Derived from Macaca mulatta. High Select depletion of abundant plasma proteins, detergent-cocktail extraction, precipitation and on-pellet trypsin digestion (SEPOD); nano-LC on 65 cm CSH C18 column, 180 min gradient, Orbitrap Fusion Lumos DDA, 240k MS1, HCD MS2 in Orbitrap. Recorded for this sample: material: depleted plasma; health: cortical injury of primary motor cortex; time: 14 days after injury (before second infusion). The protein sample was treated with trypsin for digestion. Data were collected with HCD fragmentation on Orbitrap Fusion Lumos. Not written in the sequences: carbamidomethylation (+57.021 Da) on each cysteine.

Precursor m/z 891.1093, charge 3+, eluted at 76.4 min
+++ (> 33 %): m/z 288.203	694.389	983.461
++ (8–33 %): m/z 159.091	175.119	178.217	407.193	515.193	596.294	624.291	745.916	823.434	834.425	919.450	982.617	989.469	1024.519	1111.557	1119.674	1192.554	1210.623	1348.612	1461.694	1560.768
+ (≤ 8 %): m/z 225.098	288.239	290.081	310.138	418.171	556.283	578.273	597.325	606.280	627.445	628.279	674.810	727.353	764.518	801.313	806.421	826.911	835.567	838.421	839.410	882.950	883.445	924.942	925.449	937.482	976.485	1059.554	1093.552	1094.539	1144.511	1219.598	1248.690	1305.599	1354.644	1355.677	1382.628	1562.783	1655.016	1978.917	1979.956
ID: GVGWSHPLPQCEIVKCEPPPDIR 99%
Formula: C118H183N33O34S2; Calculated mass: 2670.3047 Da; Intensity explained: 73%; Cleavages seen: 10 of 22; Residues the ladder does not order: G1-H6, P7-L8, P9-E12, P18-D21
Fragment annotation:
  288.203 y2
  694.389 y6
  983.461 y8
  1024.519 y17++
  624.291 b6
  919.450 y15++
  1111.557 y9
  834.425 b8
  1192.554 b21++
  407.193 internal PPPD
  596.294 a6
  1560.768 b14
  1348.612 b12
  1210.623 y10
  823.434 y7
  1461.694 b13
  175.119 y1
  989.469 b17++
  515.193 internal PQCE
  159.091 W immonium
  606.280 b6-H2O
  925.449 b16++ M+1
  225.098 internal SH
  674.810 b12++
  310.138 internal PPD
  556.283 y9++
  1094.539 y9-NH3
  290.081 internal CE
  1093.552 y9-H2O
  924.942 b16++
  628.279 internal PQCEI
Likely interfering peptide: YEGGQEHFAHLLILR (2+, m/z 891.97): y6 764.518, b7 801.313, y8 982.617, y9 1119.674